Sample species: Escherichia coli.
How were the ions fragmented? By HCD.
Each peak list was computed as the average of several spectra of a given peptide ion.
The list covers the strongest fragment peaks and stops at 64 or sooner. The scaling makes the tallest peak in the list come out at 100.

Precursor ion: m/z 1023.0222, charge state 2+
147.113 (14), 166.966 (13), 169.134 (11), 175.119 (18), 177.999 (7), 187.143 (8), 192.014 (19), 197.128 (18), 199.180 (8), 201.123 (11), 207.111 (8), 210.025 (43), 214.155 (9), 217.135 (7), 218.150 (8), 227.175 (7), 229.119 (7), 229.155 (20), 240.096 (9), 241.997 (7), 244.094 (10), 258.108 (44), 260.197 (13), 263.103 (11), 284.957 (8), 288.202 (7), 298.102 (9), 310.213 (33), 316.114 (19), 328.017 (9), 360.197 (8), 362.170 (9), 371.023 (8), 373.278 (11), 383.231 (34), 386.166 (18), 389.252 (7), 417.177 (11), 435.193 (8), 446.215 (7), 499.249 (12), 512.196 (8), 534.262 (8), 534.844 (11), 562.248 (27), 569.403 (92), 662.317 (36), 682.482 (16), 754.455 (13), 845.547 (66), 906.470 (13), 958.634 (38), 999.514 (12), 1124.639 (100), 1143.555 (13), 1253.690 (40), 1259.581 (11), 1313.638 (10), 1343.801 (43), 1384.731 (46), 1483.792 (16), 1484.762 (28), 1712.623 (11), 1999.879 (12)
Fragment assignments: y1+ at 175.119, y2+ at 288.202, b3-H2O+ at 298.102, b3+ at 316.114, internal DFV at 362.170, internal ATPL at 383.231, a5+ at 534.262, b5+ at 562.248, y6+ at 754.455, y10+ at 1124.639, y11+ at 1253.690, y12+ at 1384.731, y13+ at 1483.792
Ranked matches: {"EADFVVMEPTATPLQQLR": 0.90}
Mods: none
Monoisotopic mass: 2044.0299 Da
Explained intensity: 28%
Bond coverage: 8 of 17